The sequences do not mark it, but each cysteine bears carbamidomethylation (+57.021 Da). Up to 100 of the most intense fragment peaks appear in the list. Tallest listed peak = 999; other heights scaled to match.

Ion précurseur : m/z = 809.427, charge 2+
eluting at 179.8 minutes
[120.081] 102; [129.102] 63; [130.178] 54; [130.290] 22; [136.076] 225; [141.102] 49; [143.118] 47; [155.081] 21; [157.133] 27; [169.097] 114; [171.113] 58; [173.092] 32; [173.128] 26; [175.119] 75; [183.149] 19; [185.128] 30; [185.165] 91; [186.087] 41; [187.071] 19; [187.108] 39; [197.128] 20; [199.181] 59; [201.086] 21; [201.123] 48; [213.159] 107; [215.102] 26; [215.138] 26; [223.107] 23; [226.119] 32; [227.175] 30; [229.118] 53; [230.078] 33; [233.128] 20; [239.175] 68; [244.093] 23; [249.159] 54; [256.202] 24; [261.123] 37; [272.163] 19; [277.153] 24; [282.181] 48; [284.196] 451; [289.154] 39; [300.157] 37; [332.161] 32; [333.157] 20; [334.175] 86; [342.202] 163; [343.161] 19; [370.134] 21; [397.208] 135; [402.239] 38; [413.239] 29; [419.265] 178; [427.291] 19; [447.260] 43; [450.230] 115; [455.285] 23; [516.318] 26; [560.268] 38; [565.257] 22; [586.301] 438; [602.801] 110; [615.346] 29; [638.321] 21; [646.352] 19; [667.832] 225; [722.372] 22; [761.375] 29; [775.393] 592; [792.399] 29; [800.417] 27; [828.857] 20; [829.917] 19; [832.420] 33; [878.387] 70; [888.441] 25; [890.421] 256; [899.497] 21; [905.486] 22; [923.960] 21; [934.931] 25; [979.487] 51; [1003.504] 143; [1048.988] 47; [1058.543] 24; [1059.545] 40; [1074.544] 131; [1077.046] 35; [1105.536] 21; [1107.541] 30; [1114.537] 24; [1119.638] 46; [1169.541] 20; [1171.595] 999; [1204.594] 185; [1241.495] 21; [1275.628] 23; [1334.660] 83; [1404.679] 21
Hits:
1. LGIYPAIDPLDSTSR 0.99
PTMs: none | Elemental formula: C72H116N18O24 | Monoisotopic mass: 1616.8410 Da | Intensity explained: 66% | Precursor neutral mass: 1616.839 Da | Specificity: one end was not made by the enzyme | Residues the ladder does not order: L1-G2, P9-L10, S12-S14
Labelled peaks:
* 136.08 = immonium Y
* 141.10 = internal PA-CO
* 143.12 = a2
* 157.13 = internal AI-CO
* 169.10 = internal PA
* 171.11 = b2
* 175.12 = y1
* 185.13 = internal AI
* 201.12 = internal ID-CO
* 229.12 = internal ID
* 233.13 = internal YP-CO
* 249.16 = internal IY-CO
* 256.20 = a3
* 261.12 = internal YP
* 277.15 = internal IY
* 282.18 = internal PAI
* 284.20 = b3
* 300.16 = internal AID
* 332.16 = internal YPA
* 334.18 = internal GIY
* 397.21 = internal PAID
* 419.27 = a4
* 447.26 = b4
* 450.23 = y4
* 565.26 = y5
* 586.30 = y11 2+
* 615.35 = b6
* 667.83 = y12 2+
* 775.39 = y7
* 800.42 = prec-H2O 2+
* 890.42 = y8
* 1003.50 = y9
* 1074.54 = y10
* 1171.60 = y11
* 1334.66 = y12

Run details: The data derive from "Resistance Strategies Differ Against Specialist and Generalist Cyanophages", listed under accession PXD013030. Recorded for this sample: organism: Synechococcus; treatment: cyanophage infection. The peptides come from proteins digested with trypsin. Which instrument and fragmentation? Q Exactive and HCD.